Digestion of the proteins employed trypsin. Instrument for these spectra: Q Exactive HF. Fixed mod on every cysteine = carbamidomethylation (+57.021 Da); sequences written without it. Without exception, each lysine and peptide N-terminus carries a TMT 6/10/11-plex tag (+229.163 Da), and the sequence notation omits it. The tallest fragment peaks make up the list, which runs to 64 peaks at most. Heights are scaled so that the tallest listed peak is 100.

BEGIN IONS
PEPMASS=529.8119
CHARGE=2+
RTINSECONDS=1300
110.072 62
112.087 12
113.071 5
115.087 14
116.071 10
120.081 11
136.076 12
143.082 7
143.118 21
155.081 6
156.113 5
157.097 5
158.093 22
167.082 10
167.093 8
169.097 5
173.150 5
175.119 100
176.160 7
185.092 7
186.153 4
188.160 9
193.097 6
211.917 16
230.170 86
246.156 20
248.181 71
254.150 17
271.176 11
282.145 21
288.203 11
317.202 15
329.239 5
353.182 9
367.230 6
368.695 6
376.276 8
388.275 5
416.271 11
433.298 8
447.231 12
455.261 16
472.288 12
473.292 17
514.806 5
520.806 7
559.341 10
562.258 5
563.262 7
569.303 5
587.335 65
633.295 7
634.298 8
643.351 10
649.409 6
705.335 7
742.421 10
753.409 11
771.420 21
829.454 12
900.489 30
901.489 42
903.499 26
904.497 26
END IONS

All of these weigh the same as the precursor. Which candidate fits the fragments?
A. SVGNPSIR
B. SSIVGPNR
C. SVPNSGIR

Answer: A, SVGNPSIR. For the b and y ions, the match counts are 10 for A, 3 for B and 7 for C.

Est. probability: 0.99
Peak identities:
* 175.119 = y1
* 230.170 = whole tag
* 587.335 = b4
* 158.093 = y1-NH3
* 771.420 = b6
* 473.292 = b3
* 455.261 = y4-NH3
* 317.202 = b1
* 112.087 = immonium R-NH3
* 472.288 = y4
* 288.203 = y2
* 753.409 = b6-H2O
* 271.176 = y2-NH3
* 416.271 = b2
* 742.421 = y7
* 643.351 = y6
* 559.341 = a4
* 520.806 = p-H2O²⁺
* 569.303 = y5-NH3
* 388.275 = a2